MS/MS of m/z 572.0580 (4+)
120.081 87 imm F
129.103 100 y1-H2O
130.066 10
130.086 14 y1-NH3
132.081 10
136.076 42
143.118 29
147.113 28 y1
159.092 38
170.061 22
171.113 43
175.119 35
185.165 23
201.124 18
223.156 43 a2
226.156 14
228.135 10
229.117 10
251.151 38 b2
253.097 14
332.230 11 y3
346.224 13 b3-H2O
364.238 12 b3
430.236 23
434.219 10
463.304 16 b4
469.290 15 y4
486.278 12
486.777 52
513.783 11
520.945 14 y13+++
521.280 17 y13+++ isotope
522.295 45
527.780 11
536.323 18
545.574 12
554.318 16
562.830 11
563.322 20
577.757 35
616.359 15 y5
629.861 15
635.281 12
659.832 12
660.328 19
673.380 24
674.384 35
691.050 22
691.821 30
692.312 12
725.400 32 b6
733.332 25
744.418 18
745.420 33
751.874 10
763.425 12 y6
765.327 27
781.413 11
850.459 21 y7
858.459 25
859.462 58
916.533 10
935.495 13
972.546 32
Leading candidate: HILVFDPKQEEVSFFHGKK, secure
PTMs: none
Precursor error: +1.1 ppm
Source protein: Kinesin-like protein KIF18A (KIF18A, Q8NI77)
Position in protein: 40-58
Neutral mass: 2284.203 Da
Order taken from the database: H1-I2, F5-D6, P7-V12, G17-K18

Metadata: The sample under study is from Homo sapiens. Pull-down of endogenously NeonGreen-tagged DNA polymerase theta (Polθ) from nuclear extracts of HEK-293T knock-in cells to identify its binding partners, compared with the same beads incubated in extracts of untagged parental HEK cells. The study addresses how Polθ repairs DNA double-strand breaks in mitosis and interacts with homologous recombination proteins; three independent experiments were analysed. Proteolysis was carried out with trypsin. Fragment spectra were generated by HCD and measured on Orbitrap Exploris 480.